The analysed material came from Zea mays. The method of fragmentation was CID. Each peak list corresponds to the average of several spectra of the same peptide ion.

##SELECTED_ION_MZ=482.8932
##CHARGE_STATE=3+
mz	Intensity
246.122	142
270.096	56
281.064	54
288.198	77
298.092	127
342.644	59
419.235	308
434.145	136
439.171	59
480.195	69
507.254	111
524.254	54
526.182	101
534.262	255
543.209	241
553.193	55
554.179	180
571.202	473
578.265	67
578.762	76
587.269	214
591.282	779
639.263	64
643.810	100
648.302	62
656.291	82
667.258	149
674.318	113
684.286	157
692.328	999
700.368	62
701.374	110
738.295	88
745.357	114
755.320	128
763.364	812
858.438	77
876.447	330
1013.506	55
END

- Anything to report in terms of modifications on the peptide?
  Yes; carbamidomethylation on C1 and carbamidomethylation on C3.

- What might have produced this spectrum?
  * C[Carbamidomethyl]LC[Carbamidomethyl]HLATGDMLR (very strong)

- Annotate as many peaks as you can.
  246.122 is a2, 270.096 is internal C[Carbamidomethyl]H-CO, 288.198 is y2, 298.092 is internal C[Carbamidomethyl]H, 342.644 is b5++, 419.235 is y3, 434.145 is b3, 507.254 is y9++, 524.254 is internal LC[Carbamidomethyl]HL, 534.262 is y4, 543.209 is a4, 553.193 is b4-H2O, 571.202 is b4, 578.265 is y10-H2O++, 578.762 is y10-NH3++, 587.269 is y10++, 591.282 is y5, 643.810 is y11++, 656.291 is a5, 674.318 is y6-H2O, 684.286 is b5, 692.328 is y6, 745.357 is y7-H2O, 755.320 is b6, 763.364 is y7, 858.438 is y8-H2O, 876.447 is y8, 1013.506 is y9

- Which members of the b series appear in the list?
  b3, b4, b5 and b6.

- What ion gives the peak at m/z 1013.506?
  m/z 1013.506 represents y9, namely the last 9 residues (HLATGDMLR), charge 1+.

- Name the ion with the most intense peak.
  The signal at m/z 692.328 corresponds to y6, namely the last 6 residues (TGDMLR), charge 1+.

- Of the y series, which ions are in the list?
  y2, y3, y4, y5, y6, y7, y8, y9, y10 and y11.